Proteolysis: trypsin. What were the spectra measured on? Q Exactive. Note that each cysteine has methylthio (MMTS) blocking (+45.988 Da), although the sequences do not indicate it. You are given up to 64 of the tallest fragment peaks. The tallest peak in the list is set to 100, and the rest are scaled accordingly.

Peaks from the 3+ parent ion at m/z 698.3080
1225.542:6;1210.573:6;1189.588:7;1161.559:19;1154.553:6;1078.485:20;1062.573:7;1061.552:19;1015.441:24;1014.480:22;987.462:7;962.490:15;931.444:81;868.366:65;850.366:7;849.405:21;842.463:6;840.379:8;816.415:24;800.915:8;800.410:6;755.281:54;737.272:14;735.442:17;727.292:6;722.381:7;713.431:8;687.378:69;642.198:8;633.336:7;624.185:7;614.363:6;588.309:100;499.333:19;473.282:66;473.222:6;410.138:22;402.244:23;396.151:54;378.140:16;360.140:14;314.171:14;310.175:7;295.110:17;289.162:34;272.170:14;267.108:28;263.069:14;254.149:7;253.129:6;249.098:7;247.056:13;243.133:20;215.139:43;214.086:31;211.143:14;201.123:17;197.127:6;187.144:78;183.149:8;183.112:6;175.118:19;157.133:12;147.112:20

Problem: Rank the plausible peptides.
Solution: EHEPCIIFM(ox)DEVDAIGGR [confident]

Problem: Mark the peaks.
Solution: 175.118 = y1+, 247.056 = int(PC), 249.098 = b2-H2O+, 263.069 = int(M(ox)D), 267.108 = b2+, 289.162 = y3+, 295.110 = int(FM(ox)), 360.140 = int(PCI), 378.140 = b6++, 396.151 = b3+, 402.244 = y4+, 410.138 = int(FM(ox)D), 473.222 = int(PCII), 473.282 = y5+, 588.309 = y6+, 624.185 = b5-H2O+, 642.198 = b5+, 687.378 = y7+, 727.292 = a6+, 737.272 = b6-H2O+, 755.281 = b6+, 816.415 = y8+, 840.379 = y15-H2O++, 850.366 = b7-H2O+, 868.366 = b7+, 931.444 = y9+, 1014.480 = y10-CH4SO+, 1015.441 = b8+, 1078.485 = y10+, 1225.542 = y11+

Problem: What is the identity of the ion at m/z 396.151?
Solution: That peak, m/z 396.151, is b3+: the first 3 residues (EHE), charge 1+.